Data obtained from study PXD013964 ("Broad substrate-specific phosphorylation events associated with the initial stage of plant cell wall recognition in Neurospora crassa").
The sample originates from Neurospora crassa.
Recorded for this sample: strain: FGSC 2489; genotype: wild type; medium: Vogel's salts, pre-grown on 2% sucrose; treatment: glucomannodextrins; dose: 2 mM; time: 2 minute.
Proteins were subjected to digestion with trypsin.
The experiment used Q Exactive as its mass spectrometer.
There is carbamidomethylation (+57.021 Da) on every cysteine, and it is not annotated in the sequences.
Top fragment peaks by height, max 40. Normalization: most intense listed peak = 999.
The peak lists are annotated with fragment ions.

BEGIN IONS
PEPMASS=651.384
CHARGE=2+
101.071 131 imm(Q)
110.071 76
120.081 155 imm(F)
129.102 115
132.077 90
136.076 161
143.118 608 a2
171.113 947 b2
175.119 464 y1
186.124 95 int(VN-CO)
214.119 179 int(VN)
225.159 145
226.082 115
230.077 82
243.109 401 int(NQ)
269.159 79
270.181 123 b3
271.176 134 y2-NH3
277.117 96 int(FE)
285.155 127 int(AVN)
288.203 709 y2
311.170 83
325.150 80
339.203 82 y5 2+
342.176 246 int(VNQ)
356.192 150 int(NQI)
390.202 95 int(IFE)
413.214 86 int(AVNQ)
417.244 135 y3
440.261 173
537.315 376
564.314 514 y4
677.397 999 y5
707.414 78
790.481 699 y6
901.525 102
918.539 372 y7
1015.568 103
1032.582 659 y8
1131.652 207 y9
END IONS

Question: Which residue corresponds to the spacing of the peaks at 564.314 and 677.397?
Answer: The separation is 113.083, consistent with leucine or isoleucine (L/I) at residue mass 113.084.

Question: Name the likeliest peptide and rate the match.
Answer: VAVNQIIFEIR
Probability correct: 99%
Other possibilities: none found

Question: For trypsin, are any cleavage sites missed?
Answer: No missed cleavages.

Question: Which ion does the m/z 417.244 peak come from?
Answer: At m/z 417.244: y3, corresponding to the last 3 residues (EIR), charge 1+.

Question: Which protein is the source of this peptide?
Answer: Large ribosomal subunit protein uL16m (mrpl16, F5HIJ5), residues 164 to 174.